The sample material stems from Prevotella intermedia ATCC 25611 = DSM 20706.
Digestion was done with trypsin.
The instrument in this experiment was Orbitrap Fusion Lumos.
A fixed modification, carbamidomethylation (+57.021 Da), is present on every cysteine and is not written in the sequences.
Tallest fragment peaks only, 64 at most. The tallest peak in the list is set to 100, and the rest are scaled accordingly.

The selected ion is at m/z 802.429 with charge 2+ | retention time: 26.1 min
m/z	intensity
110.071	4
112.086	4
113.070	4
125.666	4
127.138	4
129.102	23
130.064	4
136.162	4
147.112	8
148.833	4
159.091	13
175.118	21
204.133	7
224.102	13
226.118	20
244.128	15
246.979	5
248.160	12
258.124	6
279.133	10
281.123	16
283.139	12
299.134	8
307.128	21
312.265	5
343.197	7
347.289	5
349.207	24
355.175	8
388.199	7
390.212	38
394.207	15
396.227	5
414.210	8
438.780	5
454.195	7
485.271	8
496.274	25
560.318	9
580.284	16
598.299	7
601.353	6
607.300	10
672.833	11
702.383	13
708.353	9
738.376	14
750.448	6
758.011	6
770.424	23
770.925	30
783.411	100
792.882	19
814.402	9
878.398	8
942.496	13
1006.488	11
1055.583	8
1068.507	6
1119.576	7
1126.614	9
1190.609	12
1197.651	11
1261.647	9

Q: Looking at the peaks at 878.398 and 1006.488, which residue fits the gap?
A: It works out to 128.090, which fits lysine (K) (residue mass 128.095).

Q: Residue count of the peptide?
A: A total of 14 residues.

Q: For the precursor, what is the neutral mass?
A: The expression (m/z − 1.00728) × 2 evaluates to 1602.843 Da.

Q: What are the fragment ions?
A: immonium R-NH3 (112.086), y1 (175.118), b2-H2O (226.118), b2 (244.128), b3 (343.197), b4-H2O (396.227), b5 (485.271), b11-NH3++ (607.300), p-CH4SO++ (770.424), p-CH4SO++ 13C (770.925), y7-CH4SO (814.402), y7 (878.398), y8-CH4SO (942.496), y8 (1006.488), y9-CH4SO (1055.583), y9 (1119.576), y10-CH4SO (1126.614), y10 (1190.609), y11-CH4SO (1197.651), y11 (1261.647)

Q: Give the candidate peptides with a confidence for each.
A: DKVAALKEM[+15.9949]VEAQR (highly likely)

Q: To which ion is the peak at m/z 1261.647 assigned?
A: mz=1261.647; ion=y11; description=the last 11 residues (AALKEMVEAQR), charge 1+

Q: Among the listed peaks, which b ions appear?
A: b2, b3 and b5.

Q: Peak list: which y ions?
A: y1, y7, y8, y9, y10 and y11.

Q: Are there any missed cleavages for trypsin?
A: Number missed: 2, directly after K2 and K7.